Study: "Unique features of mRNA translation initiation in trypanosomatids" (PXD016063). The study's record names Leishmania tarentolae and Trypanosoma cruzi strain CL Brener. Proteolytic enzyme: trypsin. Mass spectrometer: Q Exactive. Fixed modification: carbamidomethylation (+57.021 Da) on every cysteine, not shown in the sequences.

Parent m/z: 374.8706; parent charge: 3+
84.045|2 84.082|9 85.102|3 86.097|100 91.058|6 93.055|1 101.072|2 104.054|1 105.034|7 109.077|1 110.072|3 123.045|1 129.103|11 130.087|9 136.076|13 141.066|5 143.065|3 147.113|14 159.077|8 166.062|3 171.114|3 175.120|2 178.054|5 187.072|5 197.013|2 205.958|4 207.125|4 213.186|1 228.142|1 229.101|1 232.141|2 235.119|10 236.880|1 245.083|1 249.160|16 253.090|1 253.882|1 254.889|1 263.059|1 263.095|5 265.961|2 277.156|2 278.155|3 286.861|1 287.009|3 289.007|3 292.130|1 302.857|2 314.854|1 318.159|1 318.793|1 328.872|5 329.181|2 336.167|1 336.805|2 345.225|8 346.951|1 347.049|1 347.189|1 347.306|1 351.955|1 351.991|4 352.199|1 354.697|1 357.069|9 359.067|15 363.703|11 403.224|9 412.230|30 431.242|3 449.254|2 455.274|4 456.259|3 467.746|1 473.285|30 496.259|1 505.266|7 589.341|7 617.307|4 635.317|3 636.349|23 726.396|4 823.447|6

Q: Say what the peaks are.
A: imm(E-18) at 84.045; imm(K-17) at 84.082; imm(L/I) at 86.097; imm(M) at 104.054; imm(H) at 110.072; y1-18 at 129.103; y1-17 at 130.087; y1 at 147.113; internal GE-28 at 159.077; b2 at 171.114; internal GE at 187.072; internal PH-28 at 207.125; internal PM at 229.101; internal PH at 235.119; y2 at 278.155; b6(2+) at 318.159; internal PHT at 336.167; internal HTI at 352.199; y6-18(2+) at 354.697; y6(2+) at 363.703; y7-18(2+) at 403.224; y7(2+) at 412.230; internal PHTI at 449.254; y8-18(2+) at 467.746; y9-18(2+) at 496.259; y9(2+) at 505.266; y5 at 589.341; b6-18 at 617.307; b6 at 635.317; y6 at 726.396; y7 at 823.447

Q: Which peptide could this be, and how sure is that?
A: IGEPHTIPMK (99%)

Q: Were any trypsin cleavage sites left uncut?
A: Missed cleavages: none.

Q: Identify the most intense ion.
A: m/z: 86.097 | Ion: imm(L/I) | Description: the immonium ion of leucine or isoleucine